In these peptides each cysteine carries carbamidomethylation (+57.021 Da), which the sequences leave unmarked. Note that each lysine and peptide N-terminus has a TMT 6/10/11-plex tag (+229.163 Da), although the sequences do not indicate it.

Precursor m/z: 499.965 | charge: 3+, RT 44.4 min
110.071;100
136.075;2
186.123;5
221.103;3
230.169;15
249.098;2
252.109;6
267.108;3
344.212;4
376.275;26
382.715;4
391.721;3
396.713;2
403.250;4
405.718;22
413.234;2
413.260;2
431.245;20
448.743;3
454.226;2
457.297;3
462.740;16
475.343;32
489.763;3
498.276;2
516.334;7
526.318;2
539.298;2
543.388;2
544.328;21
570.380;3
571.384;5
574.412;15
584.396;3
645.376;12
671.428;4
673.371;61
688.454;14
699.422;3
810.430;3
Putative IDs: {"NSLEHNVVK": 0.99}
Mods: only the fixed ones
Chemical formula: C60[13C]8H114N16[15N]2O19
Theoretical neutral mass: 1496.8717 Da
Intensity explained: 90%
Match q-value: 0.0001
Neutral mass: 1496.873 Da
Assigned peaks:
ion	m/z
imm(H)	110.071
whole tag	230.169
int(EH-H2O)	249.098
int(HN)	252.109
int(EH)	267.108
b1	344.212
y1	376.275
b5-H2O^2	396.713
a2	403.250
b5^2	405.718
b2-H2O	413.234
y5^2	413.260
b2	431.245
b6-NH3^2	454.226
b6^2	462.740
y2	475.343
a3	516.334
b3-H2O	526.318
b3	544.328
y3	574.412
a4	645.376
y4-NH3	671.428
b4	673.371
y4	688.454
b5	810.430

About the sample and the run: Species sampled: Drosophila melanogaster. The sample: material: embryos; time: 18-24 h after egg laying; extract: anti-HA immunoprecipitation; mixed conditions: BRWD3-HA IP and Oregon-R control IP, 3 replicates each. The proteins were cleaved with trypsin. How were the spectra acquired? On Orbitrap Fusion, using HCD.